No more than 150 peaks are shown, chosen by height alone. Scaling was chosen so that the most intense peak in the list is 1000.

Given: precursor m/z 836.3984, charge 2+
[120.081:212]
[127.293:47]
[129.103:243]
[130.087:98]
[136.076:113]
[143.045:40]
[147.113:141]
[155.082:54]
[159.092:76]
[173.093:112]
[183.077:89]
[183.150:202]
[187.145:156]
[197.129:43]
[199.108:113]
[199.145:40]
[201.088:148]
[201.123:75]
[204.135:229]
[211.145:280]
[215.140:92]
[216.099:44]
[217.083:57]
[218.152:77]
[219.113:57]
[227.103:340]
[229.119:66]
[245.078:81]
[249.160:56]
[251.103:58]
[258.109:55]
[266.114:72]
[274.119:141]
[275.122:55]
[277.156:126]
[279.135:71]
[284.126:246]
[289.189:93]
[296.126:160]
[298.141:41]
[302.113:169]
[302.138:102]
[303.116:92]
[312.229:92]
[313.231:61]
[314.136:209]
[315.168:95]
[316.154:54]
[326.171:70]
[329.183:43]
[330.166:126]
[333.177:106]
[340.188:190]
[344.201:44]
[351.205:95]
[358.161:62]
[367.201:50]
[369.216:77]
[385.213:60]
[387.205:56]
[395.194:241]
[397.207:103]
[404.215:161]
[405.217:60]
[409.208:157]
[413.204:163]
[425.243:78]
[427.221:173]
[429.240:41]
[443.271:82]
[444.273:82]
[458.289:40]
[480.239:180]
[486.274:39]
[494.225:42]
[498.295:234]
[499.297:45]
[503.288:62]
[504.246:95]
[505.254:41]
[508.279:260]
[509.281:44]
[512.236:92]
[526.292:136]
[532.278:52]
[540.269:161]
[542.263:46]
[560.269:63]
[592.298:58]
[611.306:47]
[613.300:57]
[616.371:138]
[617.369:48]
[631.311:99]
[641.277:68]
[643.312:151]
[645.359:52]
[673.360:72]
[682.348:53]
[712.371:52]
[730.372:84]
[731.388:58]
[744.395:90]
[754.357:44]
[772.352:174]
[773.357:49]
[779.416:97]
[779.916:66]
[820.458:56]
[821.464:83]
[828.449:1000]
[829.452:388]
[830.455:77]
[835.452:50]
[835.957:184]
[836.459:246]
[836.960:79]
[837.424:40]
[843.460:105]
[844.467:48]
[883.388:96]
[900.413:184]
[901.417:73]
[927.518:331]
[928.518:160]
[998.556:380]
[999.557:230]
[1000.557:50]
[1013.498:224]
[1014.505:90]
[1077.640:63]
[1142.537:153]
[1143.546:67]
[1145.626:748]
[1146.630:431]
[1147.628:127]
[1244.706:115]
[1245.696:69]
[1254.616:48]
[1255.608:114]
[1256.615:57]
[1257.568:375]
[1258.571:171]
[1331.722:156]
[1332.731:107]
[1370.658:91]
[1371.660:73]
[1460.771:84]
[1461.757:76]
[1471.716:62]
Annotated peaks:
147.113 y1
204.135 y2
333.177 y3
643.312 y5
772.352 y6
900.413 y7
1013.498 y8
1142.537 y9
1257.568 y10
1370.658 y11
1471.716 y12
201.088 b2
302.138 b3
129.103 y1-H2O
130.087 y1-NH3
315.168 y3-H2O
316.154 y3-NH3
883.388 y7-NH3
183.077 b2-H2O
284.126 b3-H2O
397.207 b4-H2O
512.236 b5-H2O
641.277 b6-H2O
754.357 b7-H2O
173.093 a2
330.166 internal TLD
358.161 internal LDE
120.081 Imm-F
136.076 Imm-Y
773.357 y6 isotope
901.417 y7 isotope
1014.505 y8 isotope
1143.546 y9 isotope
1258.571 y10 isotope
1371.660 y11 isotope
Likeliest peptide: EATLDELQEYFEGK
Confidence: near certain
Alternatives: none found
Molecular formula: C74H110N16O28
Error: +8.8 ppm
Intensity explained: 25%
Bond coverage: 11 of 13
Protein: Uncharacterized protein (NEMVEDRAFT_v1g236578, A7RRT7)
Residues: 127-140
Species: Nematostella vectensis

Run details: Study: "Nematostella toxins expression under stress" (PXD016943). In terms of species, the sample is from Nematostella vectensis. Experimental condition: material: whole polyps (3 females pooled); strain: North Carolina population; treatment: control (20 °C, normal conditions). Cleaved with trypsin. Mass spectrometer: Q Exactive. Fragmentation method: HCD.